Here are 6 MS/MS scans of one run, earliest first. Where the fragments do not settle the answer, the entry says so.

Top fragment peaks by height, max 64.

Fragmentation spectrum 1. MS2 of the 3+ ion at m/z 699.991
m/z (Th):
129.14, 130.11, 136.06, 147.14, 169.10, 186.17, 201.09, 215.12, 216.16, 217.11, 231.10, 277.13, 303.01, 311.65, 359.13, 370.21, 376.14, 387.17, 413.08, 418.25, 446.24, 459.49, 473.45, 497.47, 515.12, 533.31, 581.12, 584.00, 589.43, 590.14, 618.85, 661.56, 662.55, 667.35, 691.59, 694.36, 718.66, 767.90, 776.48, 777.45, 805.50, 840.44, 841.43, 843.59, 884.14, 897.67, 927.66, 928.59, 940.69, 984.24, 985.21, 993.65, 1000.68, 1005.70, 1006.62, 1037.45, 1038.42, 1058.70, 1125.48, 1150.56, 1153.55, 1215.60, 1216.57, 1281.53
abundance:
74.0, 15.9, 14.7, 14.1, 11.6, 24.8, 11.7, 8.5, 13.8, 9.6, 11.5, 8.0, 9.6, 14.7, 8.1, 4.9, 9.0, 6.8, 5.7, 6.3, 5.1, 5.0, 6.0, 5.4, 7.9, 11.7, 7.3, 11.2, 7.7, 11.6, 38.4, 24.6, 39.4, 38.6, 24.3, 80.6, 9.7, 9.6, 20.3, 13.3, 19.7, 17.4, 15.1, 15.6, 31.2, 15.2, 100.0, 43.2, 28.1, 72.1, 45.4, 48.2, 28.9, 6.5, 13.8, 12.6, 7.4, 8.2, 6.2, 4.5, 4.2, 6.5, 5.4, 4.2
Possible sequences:
  QFRTEMEDLMS[-18.0106]SKDDVGK [0.35]
  QFRTEMEDLMSS[-18.0106]KDDVGK [0.35]
  QFRTEMEDLMSSKD[-18.0106]DVGK [0.10]
Protein match: Myosin-9 (Myh9, Q8VDD5)
Residues: 1501-1518
Ions assigned (first sequence): y1 = 147.14, y3 = 303.01, y4 = 418.25, y6 = 661.56, b5 = 662.55, b8 = 1037.45, b9 = 1150.56, b10 = 1281.53, y1-18 = 129.14, y2-18 = 186.17, b6-17 = 776.48, y5 or b4 = 533.31, precursor-18^3 = 694.36, b6-17+i = 777.45, b8+i = 1038.42

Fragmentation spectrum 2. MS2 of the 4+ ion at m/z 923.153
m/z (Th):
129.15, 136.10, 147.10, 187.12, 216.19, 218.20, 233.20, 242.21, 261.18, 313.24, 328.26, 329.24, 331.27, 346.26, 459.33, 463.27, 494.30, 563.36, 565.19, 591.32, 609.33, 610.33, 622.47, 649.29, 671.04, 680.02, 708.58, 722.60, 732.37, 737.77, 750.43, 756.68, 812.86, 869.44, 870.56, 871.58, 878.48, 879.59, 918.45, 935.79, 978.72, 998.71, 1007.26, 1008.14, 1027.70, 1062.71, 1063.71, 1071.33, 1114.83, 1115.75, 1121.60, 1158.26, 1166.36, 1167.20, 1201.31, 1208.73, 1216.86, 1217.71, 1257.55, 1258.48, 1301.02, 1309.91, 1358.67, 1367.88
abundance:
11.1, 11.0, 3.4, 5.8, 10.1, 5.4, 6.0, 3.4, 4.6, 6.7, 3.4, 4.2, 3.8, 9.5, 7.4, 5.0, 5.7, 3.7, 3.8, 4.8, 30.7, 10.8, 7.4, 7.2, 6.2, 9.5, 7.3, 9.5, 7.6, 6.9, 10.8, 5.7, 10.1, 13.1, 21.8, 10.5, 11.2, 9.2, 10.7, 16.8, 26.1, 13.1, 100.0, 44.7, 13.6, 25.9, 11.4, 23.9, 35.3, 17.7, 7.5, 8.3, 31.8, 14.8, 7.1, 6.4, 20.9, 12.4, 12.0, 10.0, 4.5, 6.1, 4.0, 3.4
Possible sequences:
  SKDYDPYSDGETCSQGSEDNFDKELQQYIQAK picked at isotope +1 [0.80]
Ions assigned: y1 = 147.10, y2 = 218.20, y3 = 346.26, y4 = 459.33, y5 = 622.47, y6 = 750.43, y7 = 878.48, y13^2 = 812.86, y14^2 = 870.56, y16^2 = 978.72, y17^2 = 1007.26, y19^2 = 1114.83, y20^2 = 1166.36, y21^2 = 1216.86, y23^2 = 1309.91, y27^3 = 1027.70, y31^3 = 1201.31, b2 = 216.19, b3 = 331.27, b4 = 494.30, b5 = 609.33, b7 = 869.44, b11 = 1257.55, b12^2 = 680.02, y1-18 = 129.15, y3-18 = 328.26, y3-17 = 329.24, y6-18 = 732.37, b3-18 = 313.24, b5-18 = 591.32, y18^2 or b9 = 1071.33, precursor-18^4 = 918.45, imm. Y = 136.10, b5+i = 610.33, b11+i = 1258.48

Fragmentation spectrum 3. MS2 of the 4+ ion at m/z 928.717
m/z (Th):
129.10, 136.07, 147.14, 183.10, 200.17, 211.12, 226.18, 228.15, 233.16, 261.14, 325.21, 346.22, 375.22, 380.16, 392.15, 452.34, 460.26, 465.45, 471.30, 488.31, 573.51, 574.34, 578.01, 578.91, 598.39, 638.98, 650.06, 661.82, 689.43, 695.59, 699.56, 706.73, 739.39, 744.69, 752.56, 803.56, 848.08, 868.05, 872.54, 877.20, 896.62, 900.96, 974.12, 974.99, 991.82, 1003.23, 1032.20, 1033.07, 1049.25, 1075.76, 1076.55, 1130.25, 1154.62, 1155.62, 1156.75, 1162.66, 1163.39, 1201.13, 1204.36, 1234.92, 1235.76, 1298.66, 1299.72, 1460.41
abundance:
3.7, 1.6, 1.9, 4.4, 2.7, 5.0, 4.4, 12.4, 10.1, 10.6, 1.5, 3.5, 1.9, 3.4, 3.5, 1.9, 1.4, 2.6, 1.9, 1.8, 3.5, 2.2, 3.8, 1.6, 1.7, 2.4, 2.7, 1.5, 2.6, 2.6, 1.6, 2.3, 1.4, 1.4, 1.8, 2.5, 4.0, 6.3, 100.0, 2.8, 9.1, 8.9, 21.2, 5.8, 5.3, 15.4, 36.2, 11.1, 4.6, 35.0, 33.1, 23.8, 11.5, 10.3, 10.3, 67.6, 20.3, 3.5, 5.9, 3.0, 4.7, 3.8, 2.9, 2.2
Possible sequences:
  INPYMSSPCHIEMILTEKEQIVPKPEEEVAQK picked at isotope +1 [0.75]
  INPYMSSPCHIEMILTEKEQ[+0.9840]IVPKPEEEVAQK [0.10]
Ions assigned (first sequence): y1 = 147.14, y3 = 346.22, y8^2 = 465.45, y10 = 1154.62, y10^2 = 578.01, y17^2 = 991.82, y21^2 = 1234.92, b2 = 228.15, b3 = 325.21, b4 = 488.31, y1-18 = 129.10, y11-18 = 1235.76, y23-18^3 = 900.96, b2-17 = 211.12, b6-17 = 689.43, b8-18 = 872.54, a2 = 200.17, imm. Y = 136.07, y10+i = 1155.62

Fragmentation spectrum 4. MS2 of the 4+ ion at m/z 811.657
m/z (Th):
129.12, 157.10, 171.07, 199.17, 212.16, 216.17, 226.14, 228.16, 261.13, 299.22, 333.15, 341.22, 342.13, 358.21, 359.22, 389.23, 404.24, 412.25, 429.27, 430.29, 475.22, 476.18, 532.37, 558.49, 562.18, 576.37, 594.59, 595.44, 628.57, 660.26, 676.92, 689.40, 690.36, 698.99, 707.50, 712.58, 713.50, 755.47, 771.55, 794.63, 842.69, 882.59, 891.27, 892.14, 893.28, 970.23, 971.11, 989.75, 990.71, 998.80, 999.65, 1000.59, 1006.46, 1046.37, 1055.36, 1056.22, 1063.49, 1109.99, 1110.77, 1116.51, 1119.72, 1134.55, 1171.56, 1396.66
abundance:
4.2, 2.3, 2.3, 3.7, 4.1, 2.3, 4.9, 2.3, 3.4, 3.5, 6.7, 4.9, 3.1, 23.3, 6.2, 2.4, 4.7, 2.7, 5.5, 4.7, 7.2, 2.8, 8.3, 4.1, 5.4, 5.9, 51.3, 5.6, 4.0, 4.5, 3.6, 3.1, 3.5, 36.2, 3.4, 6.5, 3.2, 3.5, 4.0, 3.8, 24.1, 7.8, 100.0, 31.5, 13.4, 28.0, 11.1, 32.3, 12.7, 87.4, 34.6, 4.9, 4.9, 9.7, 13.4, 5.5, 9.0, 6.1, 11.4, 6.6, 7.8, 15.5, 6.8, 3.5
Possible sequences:
  FGQAATMEGIGAIGGTPPAFNRPAPGAEFAPNK picked at isotope +1 [0.65]
  FGQAATMEGIGAIGGTPPAFN[+0.9840]RPAPGAEFAPNK [0.10]
  FGQAATMEGIGAIGGTPPAFNRPAPGAEFAPN[+0.9840]K [0.10]
Protein match: Non-POU domain-containing octamer-binding protein (Nono, Q99K48)
Residues: 437-469
Ions assigned (first sequence): y2 = 261.13, y3 = 358.21, y4 = 429.27, y16^2 = 842.69, y17^2 = 891.27, y17^3 = 594.59, y19^2 = 970.23, y20^2 = 998.80, y21^2 = 1055.36, b3 = 333.15, b4 = 404.24, b5 = 475.22, b10 = 1006.46, b11 = 1063.49, b11^2 = 532.37, b12 = 1134.55, y1-18 = 129.12, y3-17 = 341.22, y4-17 = 412.25, y20-18^2 = 989.75, b7-18 = 689.40, b7-17 = 690.36, b12-18 = 1116.51, b17-18^2 = 771.55, b11-17 or y21-18^2 = 1046.37, y3+i = 359.22, b5+i = 476.18

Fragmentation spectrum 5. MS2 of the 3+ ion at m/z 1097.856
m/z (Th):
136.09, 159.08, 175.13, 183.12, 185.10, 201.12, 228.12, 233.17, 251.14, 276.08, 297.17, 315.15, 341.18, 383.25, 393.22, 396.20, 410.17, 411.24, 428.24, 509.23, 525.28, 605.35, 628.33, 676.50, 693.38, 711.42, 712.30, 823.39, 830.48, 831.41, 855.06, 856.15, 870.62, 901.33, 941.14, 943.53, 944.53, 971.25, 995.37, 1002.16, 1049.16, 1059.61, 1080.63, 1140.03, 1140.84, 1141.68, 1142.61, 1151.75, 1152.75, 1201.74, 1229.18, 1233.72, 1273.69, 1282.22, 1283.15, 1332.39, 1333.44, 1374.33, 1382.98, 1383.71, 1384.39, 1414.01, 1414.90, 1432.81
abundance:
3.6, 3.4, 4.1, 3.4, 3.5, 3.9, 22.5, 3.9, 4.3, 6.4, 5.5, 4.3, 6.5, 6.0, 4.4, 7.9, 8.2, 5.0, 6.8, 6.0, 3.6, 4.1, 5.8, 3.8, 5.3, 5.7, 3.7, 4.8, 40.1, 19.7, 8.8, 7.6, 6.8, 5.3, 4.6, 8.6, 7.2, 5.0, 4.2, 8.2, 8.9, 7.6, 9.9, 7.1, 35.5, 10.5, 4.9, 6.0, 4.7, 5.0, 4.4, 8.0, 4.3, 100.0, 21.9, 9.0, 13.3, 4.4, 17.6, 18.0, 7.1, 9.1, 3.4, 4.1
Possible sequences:
  LNLSVTTPYNADFDGDEMN[+0.9840]LHLPQSLETR [0.75]
  LNLSVTTPYN[+0.9840]ADFDGDEMNLHLPQSLETR [0.05]
Ions assigned (first sequence): y1 = 175.13, y2 = 276.08, y5 = 605.35, y7 = 830.48, y8 = 943.53, y9 = 1080.63, y17^2 = 1002.16, y18^2 = 1059.61, y21^2 = 1233.72, y22^2 = 1282.22, y22^3 = 855.06, y23^2 = 1332.39, y24^2 = 1382.98, y25^2 = 1432.81, b2 = 228.12, b3 = 341.18, b4 = 428.24, b6 = 628.33, b4-18 = 410.17, imm. Y = 136.09, y7+i = 831.41

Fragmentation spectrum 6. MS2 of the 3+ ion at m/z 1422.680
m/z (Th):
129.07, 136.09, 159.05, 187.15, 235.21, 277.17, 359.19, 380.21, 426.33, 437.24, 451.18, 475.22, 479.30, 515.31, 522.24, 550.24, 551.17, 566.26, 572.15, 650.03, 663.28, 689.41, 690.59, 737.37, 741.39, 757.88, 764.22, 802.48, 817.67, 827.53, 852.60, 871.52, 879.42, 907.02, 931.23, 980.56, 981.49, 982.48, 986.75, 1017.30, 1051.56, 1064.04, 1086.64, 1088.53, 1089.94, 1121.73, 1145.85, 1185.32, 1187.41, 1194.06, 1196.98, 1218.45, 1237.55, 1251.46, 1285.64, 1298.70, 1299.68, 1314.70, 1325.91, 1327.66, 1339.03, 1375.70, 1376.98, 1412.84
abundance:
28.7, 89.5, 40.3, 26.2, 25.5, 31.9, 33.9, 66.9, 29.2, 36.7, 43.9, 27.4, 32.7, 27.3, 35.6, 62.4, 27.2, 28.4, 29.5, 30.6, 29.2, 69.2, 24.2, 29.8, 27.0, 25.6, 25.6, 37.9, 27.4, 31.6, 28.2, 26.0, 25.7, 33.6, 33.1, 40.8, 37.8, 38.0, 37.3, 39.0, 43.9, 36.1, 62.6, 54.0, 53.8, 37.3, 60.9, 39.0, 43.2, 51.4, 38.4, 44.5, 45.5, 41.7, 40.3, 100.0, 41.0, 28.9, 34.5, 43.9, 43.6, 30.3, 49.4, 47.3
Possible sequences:
  LCYVALDFEQEMATAASSSSLEKSYELPDGQVITIGNER picked at isotope +1 [0.65]
  LCYVALDFEQ[+0.9840]EMATAASSSSLEKSYELPDGQVITIGNER [0.20]
Ions assigned (first sequence): y4 = 475.22, y6 = 689.41, y7 = 802.48, y9^2 = 515.31, y10 = 1086.64, y12 = 1298.70, y12^2 = 650.03, y15^2 = 852.60, y26^2 = 1376.98, b3 = 380.21, b4 = 479.30, b5 = 550.24, b6 = 663.28, imm. Y = 136.09, b5+i = 551.17, y6+i = 690.59, y12+i = 1299.68

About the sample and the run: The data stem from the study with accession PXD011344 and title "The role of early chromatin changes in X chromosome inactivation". Species of origin: Mus musculus. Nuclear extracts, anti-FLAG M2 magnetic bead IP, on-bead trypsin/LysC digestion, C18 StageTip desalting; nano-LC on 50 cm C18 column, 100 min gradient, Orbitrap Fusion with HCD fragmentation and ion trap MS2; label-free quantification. Sample details: strain: TX1072 female embryonic stem cell line or derived clone; material: embryonic stem cell nuclear extract; extract: anti-FLAG immunoprecipitation, on-bead digest. Proteolytic enzyme: trypsin. Instrument = Orbitrap Fusion; fragmentation = HCD. MS2 resolution: low (0.5 m/z tolerance).